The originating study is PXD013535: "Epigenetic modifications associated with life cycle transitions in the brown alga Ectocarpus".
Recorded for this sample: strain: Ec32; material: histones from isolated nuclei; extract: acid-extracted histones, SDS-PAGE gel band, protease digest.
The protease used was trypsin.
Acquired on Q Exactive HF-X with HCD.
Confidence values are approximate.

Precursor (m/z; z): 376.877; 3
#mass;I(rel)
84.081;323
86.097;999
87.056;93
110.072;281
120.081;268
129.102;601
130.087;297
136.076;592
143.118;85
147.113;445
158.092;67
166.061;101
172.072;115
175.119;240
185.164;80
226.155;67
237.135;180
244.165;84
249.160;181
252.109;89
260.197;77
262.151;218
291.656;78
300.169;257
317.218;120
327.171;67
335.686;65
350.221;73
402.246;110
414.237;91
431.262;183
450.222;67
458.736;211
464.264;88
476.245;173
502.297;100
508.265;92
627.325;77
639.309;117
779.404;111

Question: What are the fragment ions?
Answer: 84.081 immonium K-NH3, 86.097 immonium L/I, 87.056 immonium N, 110.072 immonium H, 129.102 y1-H2O, 130.087 y1-NH3, 136.076 immonium Y, 147.113 y1, 172.072 int NG, 185.164 a2, 237.135 int VH, 252.109 int HN, 260.197 y2, 317.218 y3, 350.221 b3, 414.237 y4-NH3, 431.262 y4, 450.222 y8-NH3^2, 458.736 y8^2, 464.264 b4, 502.297 y5, 508.265 y9^2, 627.325 b5, 779.404 y7

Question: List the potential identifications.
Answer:
1. LVHNYANGLK	99%

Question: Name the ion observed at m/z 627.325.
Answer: The peak at m/z 627.325 is b5: the first 5 residues (LVHNY), charge 1+.

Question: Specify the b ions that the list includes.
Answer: b3, b4 and b5.

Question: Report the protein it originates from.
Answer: GDP-mannose 6-dehydrogenase (ALGD1, D7G3J5), residues 212 to 221 (shared; other genes: 2).